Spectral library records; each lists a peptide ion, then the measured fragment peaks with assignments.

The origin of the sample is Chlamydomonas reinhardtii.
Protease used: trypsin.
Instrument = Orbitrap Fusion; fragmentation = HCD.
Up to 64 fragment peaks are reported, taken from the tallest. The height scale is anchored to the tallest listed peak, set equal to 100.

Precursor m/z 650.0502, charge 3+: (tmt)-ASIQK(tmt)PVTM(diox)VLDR
peak_mz:136.076 | height:3
peak_mz:158.092 | height:3 | ion:y1-NH3
peak_mz:173.477 | height:10
peak_mz:175.119 | height:40 | ion:y1
peak_mz:230.170 | height:23 | ion:intact tag
peak_mz:248.181 | height:5
peak_mz:273.121 | height:4 | ion:y2-NH3
peak_mz:273.212 | height:3 | ion:a1
peak_mz:301.208 | height:6 | ion:b1
peak_mz:376.276 | height:11
peak_mz:388.240 | height:5 | ion:b2
peak_mz:473.329 | height:4 | ion:a3
peak_mz:476.948 | height:3
peak_mz:479.828 | height:6
peak_mz:489.364 | height:3
peak_mz:493.824 | height:40 | ion:b5²⁺
peak_mz:501.326 | height:5 | ion:b3
peak_mz:570.382 | height:7
peak_mz:591.887 | height:7 | ion:b7²⁺
peak_mz:599.842 | height:4
peak_mz:601.356 | height:4
peak_mz:606.366 | height:3
peak_mz:616.388 | height:3
peak_mz:617.349 | height:3
peak_mz:623.721 | height:3
peak_mz:629.383 | height:6 | ion:b4
peak_mz:635.375 | height:9
peak_mz:640.043 | height:3
peak_mz:642.415 | height:7 | ion:b8²⁺
peak_mz:644.049 | height:6 | ion:prec-H2O³⁺
peak_mz:644.379 | height:11 | ion:prec-NH3³⁺
peak_mz:646.409 | height:3
peak_mz:660.385 | height:8 | ion:y9²⁺
peak_mz:701.922 | height:3
peak_mz:723.925 | height:19 | ion:b9²⁺
peak_mz:724.912 | height:3
peak_mz:729.470 | height:4
peak_mz:759.458 | height:5
peak_mz:766.375 | height:5 | ion:y6
peak_mz:772.410 | height:3
peak_mz:773.460 | height:17 | ion:b10²⁺
peak_mz:780.955 | height:6 | ion:y11²⁺
peak_mz:824.472 | height:11 | ion:y12²⁺
peak_mz:824.972 | height:13 | ion:y12²⁺ isotope
peak_mz:829.512 | height:4
peak_mz:830.001 | height:9 | ion:b11²⁺
peak_mz:832.525 | height:3
peak_mz:859.989 | height:17
peak_mz:865.470 | height:3
peak_mz:868.472 | height:4
peak_mz:886.512 | height:3
peak_mz:887.000 | height:8
peak_mz:887.512 | height:65 | ion:b12²⁺
peak_mz:888.989 | height:8
peak_mz:895.500 | height:5
peak_mz:896.007 | height:100
peak_mz:962.501 | height:28 | ion:y8
peak_mz:964.486 | height:3
peak_mz:1032.546 | height:12
peak_mz:1036.551 | height:4
peak_mz:1123.569 | height:3
peak_mz:1143.579 | height:3
peak_mz:1616.883 | height:3
peak_mz:1931.206 | height:5
Reliability: very likely, 90%

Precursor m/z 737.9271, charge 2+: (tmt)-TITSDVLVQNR
peak_mz:112.087 | height:4 | ion:imm. R-NH3
peak_mz:158.093 | height:4 | ion:y1-NH3
peak_mz:173.150 | height:6
peak_mz:175.119 | height:29 | ion:y1
peak_mz:176.160 | height:8
peak_mz:184.474 | height:3
peak_mz:188.160 | height:3
peak_mz:228.135 | height:4 | ion:internal VQ
peak_mz:230.171 | height:47 | ion:intact tag
peak_mz:255.110 | height:3
peak_mz:272.136 | height:16 | ion:y2-NH3
peak_mz:287.193 | height:6
peak_mz:289.162 | height:6 | ion:y2
peak_mz:301.243 | height:4
peak_mz:303.223 | height:15 | ion:a1
peak_mz:329.239 | height:5
peak_mz:331.218 | height:44 | ion:b1
peak_mz:366.142 | height:7
peak_mz:376.275 | height:4
peak_mz:382.184 | height:7
peak_mz:383.167 | height:8
peak_mz:400.194 | height:13 | ion:y3-NH3
peak_mz:416.308 | height:10 | ion:a2
peak_mz:417.222 | height:9 | ion:y3
peak_mz:423.744 | height:6
peak_mz:426.293 | height:4 | ion:b2-H2O
peak_mz:444.303 | height:29 | ion:b2
peak_mz:480.283 | height:4
peak_mz:482.235 | height:5
peak_mz:499.264 | height:6 | ion:y4-NH3
peak_mz:516.289 | height:9 | ion:y4
peak_mz:545.352 | height:15 | ion:b3
peak_mz:629.374 | height:12 | ion:y5
peak_mz:631.371 | height:4
peak_mz:632.387 | height:6 | ion:b4
peak_mz:650.404 | height:4
peak_mz:706.909 | height:4
peak_mz:711.421 | height:4 | ion:y6-NH3
peak_mz:715.419 | height:6
peak_mz:715.915 | height:38
peak_mz:722.919 | height:4
peak_mz:728.444 | height:94 | ion:y6
peak_mz:728.922 | height:43 | ion:prec-H2O²⁺
peak_mz:729.425 | height:67 | ion:prec-H2O²⁺ isotope
peak_mz:729.915 | height:16
peak_mz:746.409 | height:5
peak_mz:747.410 | height:100 | ion:b5
peak_mz:843.469 | height:10 | ion:y7
peak_mz:846.479 | height:58 | ion:b6
peak_mz:930.505 | height:23 | ion:y8
peak_mz:958.573 | height:4
peak_mz:959.564 | height:59 | ion:b7
peak_mz:987.525 | height:3
peak_mz:1031.551 | height:52 | ion:y9
peak_mz:1058.632 | height:31 | ion:b8
peak_mz:1144.633 | height:39 | ion:y10
peak_mz:1147.595 | height:10
peak_mz:1186.692 | height:8 | ion:b9
peak_mz:1245.684 | height:21
peak_mz:1273.697 | height:4
peak_mz:1299.701 | height:4
peak_mz:1300.711 | height:8
peak_mz:1302.702 | height:4
peak_mz:1317.719 | height:59
Reliability: near certain, 99%

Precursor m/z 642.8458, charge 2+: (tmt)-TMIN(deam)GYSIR
peak_mz:112.087 | height:2 | ion:imm. R-NH3
peak_mz:115.087 | height:1
peak_mz:116.071 | height:2
peak_mz:136.076 | height:12 | ion:imm. Y
peak_mz:156.113 | height:3
peak_mz:158.093 | height:7 | ion:y1-NH3
peak_mz:160.705 | height:1
peak_mz:173.129 | height:6 | ion:internal SI-CO
peak_mz:173.150 | height:3
peak_mz:175.119 | height:41 | ion:y1
peak_mz:176.160 | height:5
peak_mz:186.153 | height:1
peak_mz:188.160 | height:3
peak_mz:201.124 | height:5 | ion:internal SI
peak_mz:230.171 | height:25 | ion:intact tag
peak_mz:271.177 | height:9 | ion:y2-NH3
peak_mz:287.193 | height:3
peak_mz:288.204 | height:5 | ion:y2
peak_mz:290.114 | height:3 | ion:internal GYS-H2O
peak_mz:303.224 | height:7 | ion:a1
peak_mz:308.124 | height:3 | ion:internal GYS
peak_mz:331.219 | height:18 | ion:b1
peak_mz:340.198 | height:1
peak_mz:345.690 | height:2
peak_mz:358.210 | height:8 | ion:y3-NH3
peak_mz:374.201 | height:2
peak_mz:375.238 | height:3 | ion:y3
peak_mz:403.202 | height:1
peak_mz:405.140 | height:2
peak_mz:434.265 | height:3 | ion:a2
peak_mz:444.249 | height:2 | ion:b2-H2O
peak_mz:462.260 | height:17 | ion:b2
peak_mz:490.244 | height:3
peak_mz:499.249 | height:3
peak_mz:532.788 | height:1
peak_mz:538.304 | height:1 | ion:y4
peak_mz:547.351 | height:3 | ion:a3
peak_mz:575.345 | height:12 | ion:b3
peak_mz:577.312 | height:2 | ion:y5-H2O
peak_mz:578.297 | height:3 | ion:y5-NH3
peak_mz:592.372 | height:2
peak_mz:595.322 | height:100 | ion:y5
peak_mz:618.387 | height:2
peak_mz:620.835 | height:11
peak_mz:627.844 | height:3
peak_mz:633.843 | height:20 | ion:prec-H2O²⁺
peak_mz:689.372 | height:3
peak_mz:690.372 | height:60 | ion:b4
peak_mz:693.321 | height:2 | ion:y6-NH3
peak_mz:710.349 | height:8 | ion:y6
peak_mz:747.394 | height:20 | ion:b5
peak_mz:823.434 | height:7 | ion:y7
peak_mz:882.464 | height:6 | ion:a6
peak_mz:910.458 | height:12 | ion:b6
peak_mz:954.475 | height:11 | ion:y8
peak_mz:969.495 | height:2 | ion:a7
peak_mz:979.481 | height:8 | ion:b7-H2O
peak_mz:997.492 | height:17 | ion:b7
peak_mz:1055.526 | height:7
peak_mz:1092.563 | height:1 | ion:b8-H2O
peak_mz:1109.535 | height:1
peak_mz:1110.572 | height:2 | ion:b8
peak_mz:1127.559 | height:12
peak_mz:1130.572 | height:4
Reliability: near certain, 99%

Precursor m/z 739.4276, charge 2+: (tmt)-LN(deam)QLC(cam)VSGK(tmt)
peak_mz:113.394 | height:2
peak_mz:173.150 | height:2
peak_mz:173.474 | height:2
peak_mz:176.161 | height:2
peak_mz:230.171 | height:24 | ion:intact tag
peak_mz:315.260 | height:9 | ion:a1
peak_mz:343.255 | height:18 | ion:b1
peak_mz:360.285 | height:1
peak_mz:361.265 | height:7
peak_mz:376.275 | height:4 | ion:y1
peak_mz:386.298 | height:3
peak_mz:433.298 | height:6 | ion:y2
peak_mz:457.279 | height:4
peak_mz:458.282 | height:100 | ion:b2
peak_mz:520.331 | height:15 | ion:y3
peak_mz:586.341 | height:10 | ion:b3
peak_mz:619.399 | height:7 | ion:y4
peak_mz:671.427 | height:2 | ion:a4
peak_mz:693.924 | height:2
peak_mz:699.424 | height:5 | ion:b4
peak_mz:716.915 | height:1
peak_mz:717.434 | height:1
peak_mz:730.425 | height:7 | ion:prec-H2O²⁺
peak_mz:730.919 | height:8 | ion:prec-NH3²⁺
peak_mz:779.431 | height:12 | ion:y5
peak_mz:831.470 | height:2
peak_mz:859.458 | height:5 | ion:b5
peak_mz:863.450 | height:2
peak_mz:866.457 | height:2
peak_mz:892.515 | height:12 | ion:y6
peak_mz:930.538 | height:2
peak_mz:952.492 | height:1
peak_mz:958.525 | height:5 | ion:b6
peak_mz:978.468 | height:2
peak_mz:981.484 | height:2
peak_mz:1002.563 | height:6 | ion:y7-H2O
peak_mz:1003.549 | height:13 | ion:y7-NH3
peak_mz:1019.574 | height:3
peak_mz:1020.574 | height:68 | ion:y7
peak_mz:1022.537 | height:1
peak_mz:1045.559 | height:3 | ion:b7
peak_mz:1046.550 | height:2
peak_mz:1089.600 | height:3
peak_mz:1102.587 | height:2 | ion:b8
peak_mz:1118.574 | height:2 | ion:y8-NH3
peak_mz:1120.594 | height:2
peak_mz:1134.585 | height:1
peak_mz:1135.600 | height:27 | ion:y8
peak_mz:1248.689 | height:6
peak_mz:1302.712 | height:2
peak_mz:1303.697 | height:1
peak_mz:1305.718 | height:3
peak_mz:1306.702 | height:1
peak_mz:1320.720 | height:24
peak_mz:1322.731 | height:14
peak_mz:1323.731 | height:25
Reliability: near certain, 99%